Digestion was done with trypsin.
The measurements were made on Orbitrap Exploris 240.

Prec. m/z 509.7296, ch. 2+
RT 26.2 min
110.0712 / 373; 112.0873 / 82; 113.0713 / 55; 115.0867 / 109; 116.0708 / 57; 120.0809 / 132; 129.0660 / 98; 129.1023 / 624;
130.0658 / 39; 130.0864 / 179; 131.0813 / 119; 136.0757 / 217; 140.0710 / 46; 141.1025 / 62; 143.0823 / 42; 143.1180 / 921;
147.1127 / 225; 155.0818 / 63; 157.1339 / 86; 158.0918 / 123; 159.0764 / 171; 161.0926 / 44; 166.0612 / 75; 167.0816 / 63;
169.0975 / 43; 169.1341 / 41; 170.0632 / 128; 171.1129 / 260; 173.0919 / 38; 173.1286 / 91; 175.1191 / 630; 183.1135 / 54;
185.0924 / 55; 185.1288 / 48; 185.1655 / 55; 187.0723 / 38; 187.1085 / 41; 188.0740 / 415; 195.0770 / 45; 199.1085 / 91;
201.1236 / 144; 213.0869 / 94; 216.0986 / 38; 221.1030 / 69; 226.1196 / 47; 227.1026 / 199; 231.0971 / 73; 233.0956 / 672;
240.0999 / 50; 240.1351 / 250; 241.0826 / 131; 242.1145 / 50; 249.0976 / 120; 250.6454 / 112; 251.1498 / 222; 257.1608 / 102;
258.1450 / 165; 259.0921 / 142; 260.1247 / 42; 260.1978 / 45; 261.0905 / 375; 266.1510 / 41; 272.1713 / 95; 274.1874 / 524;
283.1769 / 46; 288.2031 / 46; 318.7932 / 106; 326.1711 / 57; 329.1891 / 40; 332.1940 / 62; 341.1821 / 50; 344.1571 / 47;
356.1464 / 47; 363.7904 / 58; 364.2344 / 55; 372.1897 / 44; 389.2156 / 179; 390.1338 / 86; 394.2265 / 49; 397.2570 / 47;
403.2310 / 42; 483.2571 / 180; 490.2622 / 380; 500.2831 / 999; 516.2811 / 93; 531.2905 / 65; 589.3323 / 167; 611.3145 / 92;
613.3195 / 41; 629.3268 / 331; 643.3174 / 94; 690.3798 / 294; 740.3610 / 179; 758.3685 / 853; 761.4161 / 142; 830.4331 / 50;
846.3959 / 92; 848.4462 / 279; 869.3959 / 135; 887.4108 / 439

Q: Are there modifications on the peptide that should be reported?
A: None to report.

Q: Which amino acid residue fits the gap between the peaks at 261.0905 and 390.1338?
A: Observed difference: 129.0433. Matching residue: glutamate (E). Residue mass: 129.0426.

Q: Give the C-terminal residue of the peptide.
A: R, that is, arginine.

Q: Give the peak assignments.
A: 175.12 -> y1 +R | 274.19 -> y2 +V | 403.23 -> y3 +E | 500.28 -> y4 +P | 250.65 -> y4(2+) | 629.33 -> y5 +E | 758.37 -> y6 +E | 887.41 -> y7 +E | 261.09 -> b2 +ME | 390.13 -> b3 +E | 158.09 -> y1-NH3 | 257.16 -> y2-NH3 | 483.26 -> y4-NH3 | 611.31 -> y5-H2O | 740.36 -> y6-H2O | 869.40 -> y7-H2O | 233.10 -> a2 | 326.17 -> PEV internal | 356.15 -> EEP internal | 112.09 -> imm(R-NH3)

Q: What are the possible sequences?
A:
#1 MEEEPEVR, near certain
Likely also present: GLSATVTGGQK [z=2] - 147.11 -> y1 | 171.11 -> b2 | 258.15 -> b3 | 332.19 -> y3 | 389.22 -> y4 | 490.26 -> y5 | 589.33 -> y6 | 690.38 -> y7 | 761.42 -> y8 | 848.45 -> y9